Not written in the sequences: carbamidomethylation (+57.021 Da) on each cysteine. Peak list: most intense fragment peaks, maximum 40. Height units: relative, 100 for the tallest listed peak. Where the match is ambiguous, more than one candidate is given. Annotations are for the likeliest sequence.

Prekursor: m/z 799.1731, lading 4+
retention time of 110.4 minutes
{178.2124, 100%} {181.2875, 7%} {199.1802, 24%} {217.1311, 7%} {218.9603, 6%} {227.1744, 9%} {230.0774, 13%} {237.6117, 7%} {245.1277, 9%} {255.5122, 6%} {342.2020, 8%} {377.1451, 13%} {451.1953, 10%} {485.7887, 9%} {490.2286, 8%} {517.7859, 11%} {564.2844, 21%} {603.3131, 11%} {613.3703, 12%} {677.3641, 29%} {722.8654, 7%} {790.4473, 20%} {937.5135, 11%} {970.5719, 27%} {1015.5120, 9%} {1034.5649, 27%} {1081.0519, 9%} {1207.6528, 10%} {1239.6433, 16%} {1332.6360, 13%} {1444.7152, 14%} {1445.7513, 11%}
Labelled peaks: 199.1802 is a2 | 217.1311 is int PF-CO | 227.1744 is b2 | 230.0774 is int DN | 245.1277 is int PF | 342.2020 is b3 | 377.1451 is int DNF | 451.1953 is y3 | 485.7887 is y8-CH4SO++ | 490.2286 is int LDNF | 517.7859 is y8++ | 564.2844 is y4 | 603.3131 is b5 | 677.3641 is y5 | 790.4473 is y6 | 937.5135 is y7 | 970.5719 is y8-CH4SO | 1015.5120 is b18-NH3++ | 1034.5649 is y8 | 1239.6433 is y21++
Top candidate: LLDNFIPGWLNHGMHTTVLPFILIEM(ox)R
Est. probability: 90%
Chemical formula: C149H229N37O37S2; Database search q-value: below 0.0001; Observed mass: 3192.663 Da; Residues the ladder does not order: N4-F5, P7-L19, E25-R27

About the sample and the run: Sample: Homo sapiens. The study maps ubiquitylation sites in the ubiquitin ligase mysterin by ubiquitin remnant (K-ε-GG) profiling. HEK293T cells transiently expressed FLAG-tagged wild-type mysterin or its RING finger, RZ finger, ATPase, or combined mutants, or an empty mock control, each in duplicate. Recorded for this sample: strain: HEK293T; material: cells; genotype: mysterin RING finger and RZ finger mutant (H4014N/H4509A) overexpression; extract: K-ε-GG ubiquitin remnant peptide enrichment. The digestion used trypsin. The spectra come from Orbitrap Fusion Lumos, and fragmentation was by HCD.